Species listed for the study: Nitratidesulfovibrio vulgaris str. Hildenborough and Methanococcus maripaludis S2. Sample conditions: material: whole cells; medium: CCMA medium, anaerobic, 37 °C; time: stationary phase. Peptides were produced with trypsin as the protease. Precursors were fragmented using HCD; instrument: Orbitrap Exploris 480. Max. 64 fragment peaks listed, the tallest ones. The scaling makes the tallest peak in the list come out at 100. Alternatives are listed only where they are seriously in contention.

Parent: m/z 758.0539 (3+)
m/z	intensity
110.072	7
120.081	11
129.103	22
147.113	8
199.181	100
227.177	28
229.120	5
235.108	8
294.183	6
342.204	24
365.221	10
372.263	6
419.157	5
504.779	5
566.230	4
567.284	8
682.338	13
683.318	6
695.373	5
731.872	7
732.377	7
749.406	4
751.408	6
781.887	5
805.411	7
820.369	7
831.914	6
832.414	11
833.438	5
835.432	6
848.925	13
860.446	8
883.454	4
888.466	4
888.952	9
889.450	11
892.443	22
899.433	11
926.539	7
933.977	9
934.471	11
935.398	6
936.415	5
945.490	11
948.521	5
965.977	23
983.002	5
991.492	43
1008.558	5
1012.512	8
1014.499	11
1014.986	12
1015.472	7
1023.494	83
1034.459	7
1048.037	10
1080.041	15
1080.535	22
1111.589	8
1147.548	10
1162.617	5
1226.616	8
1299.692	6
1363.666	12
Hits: {"IIDFSSFVHDVLGM[Oxidation]KSDAFK": 0.99}
Elemental formula: C104H158N24O31S | Calculated mass: 2271.1246 Da | Precursor mass error: +6.7 ppm | Matched intensity: 77% | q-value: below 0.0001 | Source protein: Iron-sulfur cluster-binding protein (DVU_3033, Q726S3) | Position in protein: 583-602 | Order not fixed by the main ion series: G13-M14, S16-D17
Identified fragments:
110.072  H immonium
120.081  F immonium
129.103  y1-H2O
147.113  y1
199.181  a2
227.177  b2
229.120  internal ID
235.108  internal FS
294.183  y2
342.204  b3
365.221  y3
567.284  y5
682.338  y12^2
695.373  y6
731.872  y13^2
732.377  y13^2 M+1
805.411  y14^2
835.432  y8-CH4SO
848.925  y15^2
860.446  y16-CH4SO^2
892.443  y16^2
899.433  y8
933.977  y17-CH4SO^2
934.471  y17-CH4SO^2 M+1
948.521  y9-CH4SO
965.977  y17^2
991.492  y18-CH4SO^2
1012.512  y9
1014.986  y18-NH3^2
1023.494  y18^2
1048.037  y19-CH4SO^2
1080.041  y19^2
1080.535  y19^2 M+1
1111.589  y10
1162.617  y11-CH4SO
1226.616  y11
1363.666  y12